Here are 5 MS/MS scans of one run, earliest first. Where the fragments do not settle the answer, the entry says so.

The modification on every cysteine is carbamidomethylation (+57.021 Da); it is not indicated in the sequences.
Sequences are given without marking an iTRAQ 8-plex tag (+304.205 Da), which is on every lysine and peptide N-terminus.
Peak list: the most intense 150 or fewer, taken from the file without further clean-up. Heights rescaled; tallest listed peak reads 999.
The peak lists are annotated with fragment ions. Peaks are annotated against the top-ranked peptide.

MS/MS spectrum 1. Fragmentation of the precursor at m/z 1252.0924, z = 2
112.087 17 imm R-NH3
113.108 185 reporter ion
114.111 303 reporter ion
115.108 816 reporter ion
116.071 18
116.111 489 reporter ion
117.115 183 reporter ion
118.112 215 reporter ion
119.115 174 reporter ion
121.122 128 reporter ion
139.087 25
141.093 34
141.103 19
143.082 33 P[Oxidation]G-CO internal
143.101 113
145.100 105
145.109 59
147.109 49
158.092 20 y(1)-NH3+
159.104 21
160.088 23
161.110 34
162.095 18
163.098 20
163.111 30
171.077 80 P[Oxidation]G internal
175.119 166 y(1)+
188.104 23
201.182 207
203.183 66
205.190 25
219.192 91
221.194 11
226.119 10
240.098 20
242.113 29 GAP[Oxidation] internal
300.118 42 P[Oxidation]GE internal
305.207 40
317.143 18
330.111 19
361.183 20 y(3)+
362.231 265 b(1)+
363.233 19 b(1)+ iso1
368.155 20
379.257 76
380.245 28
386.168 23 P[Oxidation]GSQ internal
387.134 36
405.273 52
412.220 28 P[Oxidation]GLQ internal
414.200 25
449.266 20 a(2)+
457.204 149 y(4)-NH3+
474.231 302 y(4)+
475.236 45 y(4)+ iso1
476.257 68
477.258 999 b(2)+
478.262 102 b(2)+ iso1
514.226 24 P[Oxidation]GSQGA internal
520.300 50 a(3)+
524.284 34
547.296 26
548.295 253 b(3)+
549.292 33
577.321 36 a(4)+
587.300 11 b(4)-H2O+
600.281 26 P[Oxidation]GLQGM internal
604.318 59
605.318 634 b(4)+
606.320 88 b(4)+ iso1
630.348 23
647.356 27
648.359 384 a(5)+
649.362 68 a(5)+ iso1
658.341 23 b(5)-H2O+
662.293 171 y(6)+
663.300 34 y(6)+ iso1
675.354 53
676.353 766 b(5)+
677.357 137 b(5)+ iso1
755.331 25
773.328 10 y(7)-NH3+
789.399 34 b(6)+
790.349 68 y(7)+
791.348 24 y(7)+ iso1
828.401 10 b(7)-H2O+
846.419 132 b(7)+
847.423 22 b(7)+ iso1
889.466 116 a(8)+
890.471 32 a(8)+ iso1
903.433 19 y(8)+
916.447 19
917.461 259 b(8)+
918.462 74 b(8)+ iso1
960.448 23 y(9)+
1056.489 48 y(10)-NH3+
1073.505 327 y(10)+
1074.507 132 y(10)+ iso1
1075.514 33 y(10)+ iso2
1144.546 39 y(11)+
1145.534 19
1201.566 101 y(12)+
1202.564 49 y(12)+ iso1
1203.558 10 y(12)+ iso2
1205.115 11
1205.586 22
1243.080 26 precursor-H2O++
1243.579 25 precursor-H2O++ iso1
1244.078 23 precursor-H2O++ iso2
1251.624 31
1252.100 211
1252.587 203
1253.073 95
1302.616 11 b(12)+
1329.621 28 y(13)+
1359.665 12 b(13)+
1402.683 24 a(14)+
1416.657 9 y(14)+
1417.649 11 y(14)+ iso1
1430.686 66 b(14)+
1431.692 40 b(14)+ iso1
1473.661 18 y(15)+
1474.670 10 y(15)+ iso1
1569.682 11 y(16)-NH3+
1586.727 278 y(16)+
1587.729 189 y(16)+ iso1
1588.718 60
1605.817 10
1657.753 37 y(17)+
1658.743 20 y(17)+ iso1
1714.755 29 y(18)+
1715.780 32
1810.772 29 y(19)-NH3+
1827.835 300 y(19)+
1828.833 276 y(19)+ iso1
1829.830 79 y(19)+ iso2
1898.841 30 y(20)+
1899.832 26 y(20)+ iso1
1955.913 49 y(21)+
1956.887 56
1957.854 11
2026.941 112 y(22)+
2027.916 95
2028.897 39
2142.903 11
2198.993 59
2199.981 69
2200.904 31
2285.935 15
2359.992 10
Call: GDAGAP[Oxidation]GAP[Oxidation]GSQGAP[Oxidation]GLQGMP[Oxidation]GER (prob. 0.90)
Explained intensity: 80%
Residues whose order the peaks leave open: G19-M20, G22-E23

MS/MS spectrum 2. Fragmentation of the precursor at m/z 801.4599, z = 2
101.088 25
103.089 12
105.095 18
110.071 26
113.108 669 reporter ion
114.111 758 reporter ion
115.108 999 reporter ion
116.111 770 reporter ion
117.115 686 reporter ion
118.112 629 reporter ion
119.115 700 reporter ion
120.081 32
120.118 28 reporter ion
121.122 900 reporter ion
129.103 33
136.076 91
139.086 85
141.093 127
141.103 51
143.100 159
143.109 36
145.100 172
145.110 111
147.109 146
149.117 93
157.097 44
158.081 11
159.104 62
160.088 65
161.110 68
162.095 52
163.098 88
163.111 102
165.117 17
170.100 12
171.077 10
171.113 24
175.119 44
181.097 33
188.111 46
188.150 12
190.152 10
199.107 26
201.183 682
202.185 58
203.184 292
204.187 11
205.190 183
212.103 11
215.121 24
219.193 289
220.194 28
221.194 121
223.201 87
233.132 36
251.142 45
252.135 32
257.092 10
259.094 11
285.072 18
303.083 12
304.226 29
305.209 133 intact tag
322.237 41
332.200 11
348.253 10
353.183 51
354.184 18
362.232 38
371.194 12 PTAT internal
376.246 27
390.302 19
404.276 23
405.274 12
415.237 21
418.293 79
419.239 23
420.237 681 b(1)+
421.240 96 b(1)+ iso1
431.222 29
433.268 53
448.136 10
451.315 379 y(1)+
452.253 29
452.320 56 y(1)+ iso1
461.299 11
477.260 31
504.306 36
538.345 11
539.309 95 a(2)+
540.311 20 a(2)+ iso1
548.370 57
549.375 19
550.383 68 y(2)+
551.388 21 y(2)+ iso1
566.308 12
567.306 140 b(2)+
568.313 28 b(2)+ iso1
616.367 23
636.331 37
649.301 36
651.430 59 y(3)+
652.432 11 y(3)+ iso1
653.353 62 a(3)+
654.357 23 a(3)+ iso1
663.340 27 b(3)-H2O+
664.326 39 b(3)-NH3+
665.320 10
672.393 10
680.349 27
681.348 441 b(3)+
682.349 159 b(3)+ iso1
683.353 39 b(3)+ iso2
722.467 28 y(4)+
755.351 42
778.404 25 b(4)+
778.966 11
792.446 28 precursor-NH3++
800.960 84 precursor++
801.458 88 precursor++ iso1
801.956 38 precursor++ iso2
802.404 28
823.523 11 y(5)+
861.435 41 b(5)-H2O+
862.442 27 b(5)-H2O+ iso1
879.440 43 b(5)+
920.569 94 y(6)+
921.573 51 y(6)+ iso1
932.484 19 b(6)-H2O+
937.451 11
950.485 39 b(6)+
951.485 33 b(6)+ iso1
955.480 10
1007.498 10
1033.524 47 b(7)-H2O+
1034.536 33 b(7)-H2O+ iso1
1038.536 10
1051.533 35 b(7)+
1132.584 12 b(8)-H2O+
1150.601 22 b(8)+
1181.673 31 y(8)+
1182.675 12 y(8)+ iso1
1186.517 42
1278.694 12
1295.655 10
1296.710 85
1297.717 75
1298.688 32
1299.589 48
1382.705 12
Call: DFNPTATVK at M+1 (prob. 0.99)
Explained intensity: 65%
Residues whose order the peaks leave open: none

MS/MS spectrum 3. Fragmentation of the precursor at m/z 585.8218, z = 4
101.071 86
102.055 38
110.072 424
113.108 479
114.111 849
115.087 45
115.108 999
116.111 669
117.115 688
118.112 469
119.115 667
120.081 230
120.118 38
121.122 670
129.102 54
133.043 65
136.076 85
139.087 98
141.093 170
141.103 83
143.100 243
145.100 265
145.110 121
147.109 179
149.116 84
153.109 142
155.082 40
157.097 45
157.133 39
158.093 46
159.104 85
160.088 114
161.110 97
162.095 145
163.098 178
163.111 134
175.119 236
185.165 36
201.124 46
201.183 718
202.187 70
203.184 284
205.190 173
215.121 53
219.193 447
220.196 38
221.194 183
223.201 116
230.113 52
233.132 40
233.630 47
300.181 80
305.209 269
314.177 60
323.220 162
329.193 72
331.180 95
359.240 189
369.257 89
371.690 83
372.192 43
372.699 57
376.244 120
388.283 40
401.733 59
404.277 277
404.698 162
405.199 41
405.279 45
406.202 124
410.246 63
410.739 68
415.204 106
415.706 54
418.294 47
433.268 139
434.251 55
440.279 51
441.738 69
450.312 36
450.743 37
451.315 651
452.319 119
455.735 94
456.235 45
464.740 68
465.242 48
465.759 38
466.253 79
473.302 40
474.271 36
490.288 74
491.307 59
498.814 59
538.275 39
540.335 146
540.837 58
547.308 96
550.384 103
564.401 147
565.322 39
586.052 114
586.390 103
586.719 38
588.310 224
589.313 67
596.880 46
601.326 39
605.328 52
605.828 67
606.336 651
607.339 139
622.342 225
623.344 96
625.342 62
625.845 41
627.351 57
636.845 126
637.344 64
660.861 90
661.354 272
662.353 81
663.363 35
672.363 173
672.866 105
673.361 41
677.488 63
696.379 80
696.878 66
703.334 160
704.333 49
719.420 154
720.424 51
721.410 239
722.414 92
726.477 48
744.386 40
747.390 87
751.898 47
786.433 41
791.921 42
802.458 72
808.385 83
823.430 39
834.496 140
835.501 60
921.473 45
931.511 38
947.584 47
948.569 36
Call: not identified

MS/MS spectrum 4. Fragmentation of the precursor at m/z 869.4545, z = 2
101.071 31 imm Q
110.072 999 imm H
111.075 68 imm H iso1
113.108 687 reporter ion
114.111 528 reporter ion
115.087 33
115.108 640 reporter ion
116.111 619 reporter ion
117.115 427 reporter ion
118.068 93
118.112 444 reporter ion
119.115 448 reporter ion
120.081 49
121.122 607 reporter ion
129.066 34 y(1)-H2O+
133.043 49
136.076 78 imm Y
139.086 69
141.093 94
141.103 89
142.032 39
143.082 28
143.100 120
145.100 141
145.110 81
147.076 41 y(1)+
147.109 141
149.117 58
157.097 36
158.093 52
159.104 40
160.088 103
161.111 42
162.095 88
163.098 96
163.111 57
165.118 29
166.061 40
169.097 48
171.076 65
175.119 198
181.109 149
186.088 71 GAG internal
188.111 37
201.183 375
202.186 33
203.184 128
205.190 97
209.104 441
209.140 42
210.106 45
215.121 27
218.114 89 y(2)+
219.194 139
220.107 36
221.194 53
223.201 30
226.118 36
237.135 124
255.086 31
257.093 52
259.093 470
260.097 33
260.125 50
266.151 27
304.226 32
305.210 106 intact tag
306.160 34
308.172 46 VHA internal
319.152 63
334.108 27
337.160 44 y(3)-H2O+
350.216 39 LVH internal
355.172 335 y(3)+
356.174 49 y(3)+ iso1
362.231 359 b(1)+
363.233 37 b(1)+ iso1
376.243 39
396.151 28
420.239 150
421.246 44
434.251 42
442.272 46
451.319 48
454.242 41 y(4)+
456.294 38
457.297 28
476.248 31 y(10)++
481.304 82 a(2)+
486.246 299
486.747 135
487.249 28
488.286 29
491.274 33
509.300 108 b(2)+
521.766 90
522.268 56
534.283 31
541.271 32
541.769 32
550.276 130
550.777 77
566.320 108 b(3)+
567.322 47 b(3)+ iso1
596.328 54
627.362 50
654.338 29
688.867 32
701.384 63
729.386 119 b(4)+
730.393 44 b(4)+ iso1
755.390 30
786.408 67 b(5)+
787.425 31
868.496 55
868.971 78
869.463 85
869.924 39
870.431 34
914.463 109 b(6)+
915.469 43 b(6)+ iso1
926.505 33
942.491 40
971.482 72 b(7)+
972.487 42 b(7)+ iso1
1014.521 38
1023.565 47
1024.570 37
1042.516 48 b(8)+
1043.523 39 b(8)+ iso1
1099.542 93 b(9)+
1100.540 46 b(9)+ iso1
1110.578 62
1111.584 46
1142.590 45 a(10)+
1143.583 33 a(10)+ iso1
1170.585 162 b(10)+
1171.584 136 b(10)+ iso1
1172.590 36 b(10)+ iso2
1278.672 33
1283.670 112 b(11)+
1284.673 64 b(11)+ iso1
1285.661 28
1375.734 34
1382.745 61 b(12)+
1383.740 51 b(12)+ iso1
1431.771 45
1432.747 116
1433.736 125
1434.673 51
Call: GFGYGQGAGALVHAQ at M+1 (prob. 0.99)
Explained intensity: 54%
Residues whose order the peaks leave open: none

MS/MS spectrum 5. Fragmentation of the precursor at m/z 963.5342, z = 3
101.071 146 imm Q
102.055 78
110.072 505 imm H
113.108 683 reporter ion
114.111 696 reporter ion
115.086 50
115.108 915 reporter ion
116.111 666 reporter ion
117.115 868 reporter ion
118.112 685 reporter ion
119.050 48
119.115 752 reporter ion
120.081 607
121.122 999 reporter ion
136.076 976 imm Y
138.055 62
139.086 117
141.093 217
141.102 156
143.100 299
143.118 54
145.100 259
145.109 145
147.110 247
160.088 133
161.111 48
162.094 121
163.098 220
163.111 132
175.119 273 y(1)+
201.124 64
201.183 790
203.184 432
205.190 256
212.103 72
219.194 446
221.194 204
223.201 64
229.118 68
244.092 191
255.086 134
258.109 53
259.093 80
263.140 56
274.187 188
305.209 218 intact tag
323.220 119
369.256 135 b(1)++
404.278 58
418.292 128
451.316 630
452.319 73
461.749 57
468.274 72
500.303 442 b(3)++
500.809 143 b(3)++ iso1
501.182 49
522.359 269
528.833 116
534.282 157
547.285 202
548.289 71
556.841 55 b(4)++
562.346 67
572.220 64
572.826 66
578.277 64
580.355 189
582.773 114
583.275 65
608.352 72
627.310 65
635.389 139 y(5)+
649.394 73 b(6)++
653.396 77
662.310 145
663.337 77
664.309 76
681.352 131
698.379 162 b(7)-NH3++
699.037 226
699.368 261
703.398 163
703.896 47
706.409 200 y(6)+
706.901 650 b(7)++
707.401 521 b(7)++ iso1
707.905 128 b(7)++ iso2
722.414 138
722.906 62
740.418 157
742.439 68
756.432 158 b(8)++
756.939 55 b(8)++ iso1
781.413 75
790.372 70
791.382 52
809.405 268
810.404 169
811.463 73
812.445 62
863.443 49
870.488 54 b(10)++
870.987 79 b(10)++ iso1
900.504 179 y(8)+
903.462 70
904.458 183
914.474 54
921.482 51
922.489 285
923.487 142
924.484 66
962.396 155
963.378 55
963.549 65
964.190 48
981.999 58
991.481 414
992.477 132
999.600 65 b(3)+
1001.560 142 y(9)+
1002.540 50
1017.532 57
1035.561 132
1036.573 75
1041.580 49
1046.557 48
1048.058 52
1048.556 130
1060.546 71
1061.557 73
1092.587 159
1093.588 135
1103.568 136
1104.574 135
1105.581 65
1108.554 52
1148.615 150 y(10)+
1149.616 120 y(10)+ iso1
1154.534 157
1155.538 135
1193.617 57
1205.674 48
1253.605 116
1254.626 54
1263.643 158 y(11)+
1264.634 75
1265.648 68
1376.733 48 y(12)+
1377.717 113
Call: KFDLGQDVIDFTGHALALYR at M+1 (prob. 0.99)
Explained intensity: 44%
Residues whose order the peaks leave open: F2-D3, G5-Q6, G13-H14, L16-Y19

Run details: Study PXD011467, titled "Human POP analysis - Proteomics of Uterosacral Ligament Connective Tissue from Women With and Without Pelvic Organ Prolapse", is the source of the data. The sample comes from Homo sapiens. The proteins had been digested by trypsin. MS/MS acquired on Q Exactive.